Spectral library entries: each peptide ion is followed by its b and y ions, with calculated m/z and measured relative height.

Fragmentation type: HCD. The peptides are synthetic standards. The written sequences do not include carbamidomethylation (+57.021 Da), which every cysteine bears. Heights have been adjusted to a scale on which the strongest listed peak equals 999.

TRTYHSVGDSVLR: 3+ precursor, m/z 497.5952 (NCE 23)
175.119[55] (y1)
288.203[30] (y2)
330.167[624] (b5(2+))
373.214[22] (y7(2+))
373.683[827] (b6(2+))
387.271[21] (y3)
416.730[68] (y8(2+))
423.217[324] (b7(2+))
451.728[152] (b8(2+))
474.303[184] (y4)
485.259[45] (y9(2+))
509.241[227] (b9(2+))
522.267[127] (b4)
552.757[34] (b10(2+))
589.330[109] (y5)
602.291[30] (b11(2+))
617.315[33] (y11(2+))
646.352[999] (y6)
658.833[25] (b12(2+))
659.326[231] (b5)
745.420[317] (y7)
832.452[284] (y8)

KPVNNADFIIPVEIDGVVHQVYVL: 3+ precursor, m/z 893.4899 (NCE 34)
132.102[211] (y1)
226.155[44] (b2)
231.170[476] (y2)
312.677[13] (b6(2+))
325.223[82] (b3)
370.190[39] (b7(2+))
394.234[57] (y3)
443.725[126] (b8(2+))
500.267[119] (b9(2+))
553.309[49] (b5)
556.809[33] (b10(2+))
605.335[59] (b11(2+))
621.348[73] (y11(2+))
621.361[73] (y5)
624.346[75] (b6)
719.390[23] (b13(2+))
739.373[290] (b7)
783.930[22] (y14(2+))
857.488[28] (y7)
861.957[34] (b16(2+))
886.442[627] (b8)
911.491[21] (b17(2+))
999.526[962] (b9)
1013.578[75] (y9)
1029.555[108] (b19(2+))
1093.584[248] (b20(2+))
1112.610[999] (b10)
1128.605[68] (y10)
1143.118[283] (b21(2+))
1224.650[158] (b22(2+))
1241.689[40] (y11)
1308.731[43] (b12)
1370.731[21] (y12)

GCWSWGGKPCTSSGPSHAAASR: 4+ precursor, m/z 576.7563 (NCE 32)
159.092[919] (imm W)
175.119[98] (y1)
218.059[505] (b2)
262.151[42] (y2)
306.664[149] (y6(2+))
398.707[139] (y8(2+))
404.139[86] (b3)
404.225[162] (y4)
427.217[100] (y9(2+))
462.546[200] (y14(3+))
475.262[340] (y5)
505.244[85] (y15(3+))
514.249[81] (y11(2+))
524.251[55] (y16(3+))
543.258[650] (y17(3+))
564.773[102] (y12(2+))
605.285[463] (y18(3+))
612.321[117] (y6)
634.295[517] (y19(3+))
644.789[163] (y13(2+))
693.315[999] (y14(2+))
696.322[223] (y20(3+))
699.353[125] (y7)
796.406[102] (y8)
814.384[355] (y17(2+))
853.427[92] (y9)
907.424[164] (y18(2+))
940.460[114] (y10)
1027.492[79] (y11)
1128.539[88] (y12)

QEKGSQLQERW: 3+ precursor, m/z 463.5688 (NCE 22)
205.097[165] (y1)
309.653[91] (y4(2+))
329.661[80] (b6(2+))
361.198[90] (y2)
366.195[140] (y5(2+))
386.203[129] (b3)
450.233[64] (b8(2+))
490.241[580] (y3)
530.257[98] (b5)
566.299[95] (y9(2+))
592.805[236] (b10(2+))
618.299[999] (y4)
630.820[99] (y10(2+))
658.315[201] (b6)
731.383[291] (y5)
771.400[65] (b7)

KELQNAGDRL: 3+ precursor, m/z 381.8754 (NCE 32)
132.102[96] (y1)
250.147[13] (b4(2+))
258.145[74] (b2)
266.148[7] (y5(2+))
288.203[268] (y2)
307.169[8] (b5(2+))
371.229[261] (b3)
403.230[318] (y3)
460.251[999] (y4)
499.287[98] (b4)
531.289[187] (y5)
613.330[76] (b5)
645.331[66] (y6)

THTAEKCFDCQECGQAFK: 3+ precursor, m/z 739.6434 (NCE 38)
147.113[220] (y1)
239.114[999] (b2)
294.181[223] (y2)
340.162[119] (b3)
365.218[172] (y3)
493.277[40] (y4)
540.241[76] (b5)
550.298[131] (y5)
710.329[162] (y6)
839.372[127] (y7)
1127.461[41] (y9)
1242.488[75] (y10)

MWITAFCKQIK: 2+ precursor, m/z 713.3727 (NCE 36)
147.113[205] (y1)
260.197[75] (y2)
318.127[999] (b2)
388.255[64] (y3)
431.211[59] (b3)
447.747[31] (y7(2+))
498.271[22] (y8(2+))
516.350[129] (y4)
554.813[23] (y9(2+))
603.296[19] (b5)
676.381[204] (y5)
823.449[248] (y6)
894.487[221] (y7)
995.534[590] (y8)
1108.618[275] (y9)

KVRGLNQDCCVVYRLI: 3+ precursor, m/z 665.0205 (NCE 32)
132.102[40] (y1)
228.171[16] (b2)
245.186[27] (y2)
277.692[18] (b5(2+))
332.213[13] (y5(2+))
334.714[67] (b6(2+))
384.272[59] (b3)
398.743[98] (b7(2+))
401.287[165] (y3)
456.257[470] (b8(2+))
461.763[14] (y7(2+))
536.272[200] (b9(2+))
541.778[38] (y8(2+))
554.377[86] (b5)
564.350[611] (y4)
616.287[196] (b10(2+))
663.419[999] (y5)
665.821[184] (b11(2+))
668.420[139] (b6)
715.356[59] (b12(2+))
762.487[527] (y6)
796.479[82] (b7)
874.938[56] (b14(2+))
883.445[64] (y14(2+))
911.506[172] (b8)
922.518[357] (y7)
932.980[63] (y15(2+))
1071.536[19] (b9)
1082.549[203] (y8)
1197.575[74] (y9)

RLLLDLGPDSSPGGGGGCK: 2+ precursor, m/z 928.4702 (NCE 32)
147.113[224] (y1)
364.165[161] (y3)
421.186[195] (y4)
592.251[147] (y7)
611.388[734] (b5)
689.304[999] (y8)
781.493[146] (b7)
863.368[126] (y10)
993.573[529] (b9)
1132.469[136] (y13)
1167.637[446] (b11)
1245.553[247] (y14)

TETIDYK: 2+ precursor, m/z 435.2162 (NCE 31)
147.113[235] (y1)
231.098[431] (b2)
310.176[999] (y2)
332.145[66] (b3)
425.203[447] (y3)
538.287[142] (y4)
639.335[852] (y5)
768.377[142] (y6)

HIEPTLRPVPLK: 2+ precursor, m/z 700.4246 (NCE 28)
147.113[124] (y1)
251.150[622] (b2)
357.250[153] (y3)
380.193[283] (b3)
627.372[111] (b11(2+))
631.895[73] (y11(2+))
1020.656[599] (y9)
1043.600[88] (b9)
1149.699[999] (y10)
1262.783[128] (y11)